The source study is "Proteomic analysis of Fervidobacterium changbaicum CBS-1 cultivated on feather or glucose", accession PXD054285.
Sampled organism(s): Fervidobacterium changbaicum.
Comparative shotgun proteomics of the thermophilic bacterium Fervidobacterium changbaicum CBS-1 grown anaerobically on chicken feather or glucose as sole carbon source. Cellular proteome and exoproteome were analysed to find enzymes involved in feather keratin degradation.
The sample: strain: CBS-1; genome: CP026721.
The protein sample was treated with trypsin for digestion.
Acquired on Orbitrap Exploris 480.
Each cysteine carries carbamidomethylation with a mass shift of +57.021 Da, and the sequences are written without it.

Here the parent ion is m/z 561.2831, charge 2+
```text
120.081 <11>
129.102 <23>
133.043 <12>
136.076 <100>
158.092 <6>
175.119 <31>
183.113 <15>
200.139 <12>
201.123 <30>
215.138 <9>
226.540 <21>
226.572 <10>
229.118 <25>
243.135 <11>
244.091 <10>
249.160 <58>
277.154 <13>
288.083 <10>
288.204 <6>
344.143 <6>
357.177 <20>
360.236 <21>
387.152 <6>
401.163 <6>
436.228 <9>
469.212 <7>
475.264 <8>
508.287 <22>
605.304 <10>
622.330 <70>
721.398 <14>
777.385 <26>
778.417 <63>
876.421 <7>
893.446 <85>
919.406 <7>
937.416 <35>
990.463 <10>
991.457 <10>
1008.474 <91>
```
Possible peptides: {"IDDGVNGYLR": "secure"}
Mods: none; Mass error: +0.3 ppm; Matched intensity: 71%; Bonds covered: 8 of 9; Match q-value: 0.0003; Source protein: Glycosyl transferase family 1 (CBS1_00240, A0ABX5QPF0); Position in protein: 344-353; Specificity: one end was not made by the enzyme
Peak identities:
mz,ion
175.119,y1
288.204,y2
508.287,y4
622.330,y5
721.398,y6
778.417,y7
893.446,y8
1008.474,y9
229.118,b2
344.143,b3
401.163,b4
158.092,y1-NH3
605.304,y5-NH3
876.421,y8-NH3
990.463,y9-H2O
201.123,a2
249.160,internal YL-CO
277.154,internal YL
288.083,internal DDG
387.152,internal DDGV
136.076,imm(Y)